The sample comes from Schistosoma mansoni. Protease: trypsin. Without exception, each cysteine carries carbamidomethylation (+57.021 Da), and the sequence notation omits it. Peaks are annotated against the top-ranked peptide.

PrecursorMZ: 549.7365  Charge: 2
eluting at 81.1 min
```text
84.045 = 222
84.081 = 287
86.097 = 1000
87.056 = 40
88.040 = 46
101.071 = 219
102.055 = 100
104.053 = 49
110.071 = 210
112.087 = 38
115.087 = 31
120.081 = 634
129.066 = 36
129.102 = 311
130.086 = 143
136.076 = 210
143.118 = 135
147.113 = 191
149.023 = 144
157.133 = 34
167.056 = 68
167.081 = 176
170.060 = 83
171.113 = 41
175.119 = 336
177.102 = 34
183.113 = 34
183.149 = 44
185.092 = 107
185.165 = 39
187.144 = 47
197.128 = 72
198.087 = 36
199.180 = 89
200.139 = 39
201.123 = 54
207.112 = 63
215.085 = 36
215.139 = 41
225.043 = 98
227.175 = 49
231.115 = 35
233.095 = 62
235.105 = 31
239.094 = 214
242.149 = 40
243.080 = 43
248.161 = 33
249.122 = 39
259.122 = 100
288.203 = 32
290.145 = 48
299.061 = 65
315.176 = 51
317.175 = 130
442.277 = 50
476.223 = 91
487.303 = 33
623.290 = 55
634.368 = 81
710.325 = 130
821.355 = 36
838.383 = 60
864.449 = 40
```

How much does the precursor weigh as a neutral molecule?
Multiplying (m/z − 1.00728) by 2 gives a neutral mass of 1097.458 Da.

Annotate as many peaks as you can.
84.045 (imm. E-H2O), 88.040 (imm. D), 101.071 (imm. Q), 102.055 (a1), 104.053 (imm. M), 112.087 (imm. R-NH3), 120.081 (imm. F), 175.119 (y1), 233.095 (a2), 243.080 (b2-H2O), 290.145 (y2), 476.223 (y3), 623.290 (y4), 710.325 (y5), 821.355 (y6-NH3), 838.383 (y6)

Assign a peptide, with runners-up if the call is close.
EMQSFWDR (firm)

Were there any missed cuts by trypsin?
No, none.

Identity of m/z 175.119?
The peak at m/z 175.119 is the ion y1, which here means the last residue (R), charge 1+.

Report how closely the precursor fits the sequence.
Theoretical m/z = 549.7373, thus error = -1.4 ppm.

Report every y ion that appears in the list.
y1, y2, y3, y4, y5 and y6.